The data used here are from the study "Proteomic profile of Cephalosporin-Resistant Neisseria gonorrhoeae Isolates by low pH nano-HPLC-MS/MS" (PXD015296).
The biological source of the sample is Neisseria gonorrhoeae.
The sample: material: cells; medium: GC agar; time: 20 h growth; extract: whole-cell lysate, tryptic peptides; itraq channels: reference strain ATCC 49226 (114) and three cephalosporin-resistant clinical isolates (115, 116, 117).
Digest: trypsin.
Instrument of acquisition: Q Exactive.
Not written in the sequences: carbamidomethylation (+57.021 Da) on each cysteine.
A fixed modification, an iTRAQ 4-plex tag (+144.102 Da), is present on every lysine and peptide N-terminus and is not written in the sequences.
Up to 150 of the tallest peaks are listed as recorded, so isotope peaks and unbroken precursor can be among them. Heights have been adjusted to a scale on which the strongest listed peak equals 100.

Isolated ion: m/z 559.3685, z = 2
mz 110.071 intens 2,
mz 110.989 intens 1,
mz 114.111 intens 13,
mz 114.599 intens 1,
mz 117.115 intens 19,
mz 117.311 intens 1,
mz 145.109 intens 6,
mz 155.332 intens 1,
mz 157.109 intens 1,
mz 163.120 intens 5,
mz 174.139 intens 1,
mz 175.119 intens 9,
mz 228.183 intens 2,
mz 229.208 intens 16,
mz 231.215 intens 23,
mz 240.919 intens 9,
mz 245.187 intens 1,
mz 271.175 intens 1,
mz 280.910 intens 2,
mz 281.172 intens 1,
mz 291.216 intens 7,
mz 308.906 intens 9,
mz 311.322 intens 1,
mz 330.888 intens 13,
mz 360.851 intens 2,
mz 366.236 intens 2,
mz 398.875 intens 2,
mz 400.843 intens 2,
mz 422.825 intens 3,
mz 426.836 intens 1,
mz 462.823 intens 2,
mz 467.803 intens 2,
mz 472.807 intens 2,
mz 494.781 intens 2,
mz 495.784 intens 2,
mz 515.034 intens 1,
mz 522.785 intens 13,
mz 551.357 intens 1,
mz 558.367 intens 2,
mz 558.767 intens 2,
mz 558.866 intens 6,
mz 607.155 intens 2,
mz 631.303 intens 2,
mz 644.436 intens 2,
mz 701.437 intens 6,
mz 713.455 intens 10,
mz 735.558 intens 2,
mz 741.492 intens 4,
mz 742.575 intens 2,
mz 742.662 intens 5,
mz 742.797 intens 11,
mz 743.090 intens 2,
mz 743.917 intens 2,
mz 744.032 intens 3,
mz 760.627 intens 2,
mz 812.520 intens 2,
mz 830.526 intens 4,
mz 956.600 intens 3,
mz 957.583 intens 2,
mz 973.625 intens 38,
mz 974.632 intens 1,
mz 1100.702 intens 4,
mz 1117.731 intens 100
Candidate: KQVSVLR
Estimated confidence: high, 90%
Mods: only the fixed ones | Precursor error: +0.2 ppm | Explained intensity: 45% | Bonds covered: 5 of 6 | From protein: 2-oxoglutarate dehydrogenase E1 component (sucA, A0AB74ERB0) | Protein positions: 115-121
Marked peaks:
* 114.11 = tag reporter
* 117.12 = tag reporter
* 145.11 = intact tag
* 157.11 = y1-H2O
* 175.12 = y1
* 271.18 = y2-NH3
* 366.24 = b4++
* 644.44 = b3
* 701.44 = y6
* 713.46 = b4-H2O
* 812.52 = b5-H2O
* 830.53 = b5
* 1117.73 = prec